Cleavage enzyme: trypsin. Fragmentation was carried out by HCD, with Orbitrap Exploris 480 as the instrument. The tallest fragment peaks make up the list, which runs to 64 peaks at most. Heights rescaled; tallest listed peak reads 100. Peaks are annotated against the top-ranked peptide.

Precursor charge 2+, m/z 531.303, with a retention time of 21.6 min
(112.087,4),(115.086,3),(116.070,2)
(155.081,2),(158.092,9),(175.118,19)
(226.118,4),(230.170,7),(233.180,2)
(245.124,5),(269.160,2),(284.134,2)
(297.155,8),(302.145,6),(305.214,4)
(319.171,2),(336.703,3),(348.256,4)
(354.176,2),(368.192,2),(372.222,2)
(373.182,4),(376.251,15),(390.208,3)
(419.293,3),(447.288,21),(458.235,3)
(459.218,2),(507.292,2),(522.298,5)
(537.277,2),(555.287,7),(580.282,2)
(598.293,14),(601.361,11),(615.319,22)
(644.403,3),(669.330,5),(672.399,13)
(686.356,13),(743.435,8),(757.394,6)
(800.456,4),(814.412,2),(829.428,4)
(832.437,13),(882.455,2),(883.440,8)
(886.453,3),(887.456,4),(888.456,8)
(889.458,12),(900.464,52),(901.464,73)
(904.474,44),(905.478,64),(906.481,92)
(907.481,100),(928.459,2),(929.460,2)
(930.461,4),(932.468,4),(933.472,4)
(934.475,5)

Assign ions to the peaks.
112.087: imm(R-17); 158.092: y1-17; 175.118: y1; 226.118: int. APG; 245.124: y2-17; 297.155: int. APGA; 302.145: y3-17; 305.214: intact tag; 319.171: y3; 348.256: a1; 354.176: int. PGAAG; 373.182: y4-17; 376.251: b1; 390.208: y4; 419.293: a2; 447.288: b2; 522.298: parent-18^2; 598.293: y7-17; 601.361: b4; 615.319: y7; 644.403: a5; 669.330: y8-17; 672.399: b5; 686.356: y8; 743.435: b6; 800.456: b7

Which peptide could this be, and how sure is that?
[TMTpro]-AAPGAAGSR
Est. probability: 99%
Other candidates: none in contention

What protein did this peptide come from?
Histone H1.10 (H1-10, Q92522), residues 147 to 155.